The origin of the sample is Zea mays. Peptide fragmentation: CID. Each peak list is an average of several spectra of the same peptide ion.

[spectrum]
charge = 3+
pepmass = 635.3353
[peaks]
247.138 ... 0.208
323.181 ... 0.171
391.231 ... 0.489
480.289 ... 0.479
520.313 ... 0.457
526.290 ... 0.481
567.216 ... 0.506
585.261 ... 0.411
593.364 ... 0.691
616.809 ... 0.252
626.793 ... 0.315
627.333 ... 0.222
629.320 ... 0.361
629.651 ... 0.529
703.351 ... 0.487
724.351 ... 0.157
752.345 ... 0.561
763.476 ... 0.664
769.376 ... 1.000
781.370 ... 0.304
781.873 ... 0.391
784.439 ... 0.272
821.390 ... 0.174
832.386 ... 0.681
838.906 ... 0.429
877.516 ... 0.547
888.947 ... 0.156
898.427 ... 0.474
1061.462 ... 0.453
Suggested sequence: KVYYTNEENGLLHVPK
Reliability: 99%
Mods: none; Monoisotopic mass: 1902.9840 Da; Bonds covered: 9 of 15
What each peak is:
769.38  b6
593.36  y5
763.48  y7
752.35  b6-NH3
877.52  y8
629.65  precursor-NH3^3+
391.23  b3
480.29  y4
898.43  b7
838.91  y14^2+
781.87  b13^2+ isotope
629.32  precursor-H2O^3+
781.37  b13^2+
616.81  y11-NH3^2+